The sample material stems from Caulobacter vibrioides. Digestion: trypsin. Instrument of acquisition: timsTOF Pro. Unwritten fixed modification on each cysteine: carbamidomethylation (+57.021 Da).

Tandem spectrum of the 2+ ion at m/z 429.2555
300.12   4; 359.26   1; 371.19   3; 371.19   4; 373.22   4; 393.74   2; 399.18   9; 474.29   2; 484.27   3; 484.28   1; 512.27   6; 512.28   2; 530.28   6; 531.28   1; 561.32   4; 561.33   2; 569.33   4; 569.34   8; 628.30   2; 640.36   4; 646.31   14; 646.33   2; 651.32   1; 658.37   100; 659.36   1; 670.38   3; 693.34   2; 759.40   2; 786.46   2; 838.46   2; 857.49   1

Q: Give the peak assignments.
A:
359.26  y3 +VLK
474.29  y4 +D
561.32  y5 +S
658.37  y6 +P
786.46  y7 +K
393.74  y7^2
640.36  y6-H2O
300.12  internal PSD
399.18  internal PSDV
512.27  internal PSDVL

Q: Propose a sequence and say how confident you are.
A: AKPSDVLK - almost certain

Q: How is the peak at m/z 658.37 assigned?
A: Ion y6 is the peak at m/z 658.37: the last 6 residues (PSDVLK), charge 1+.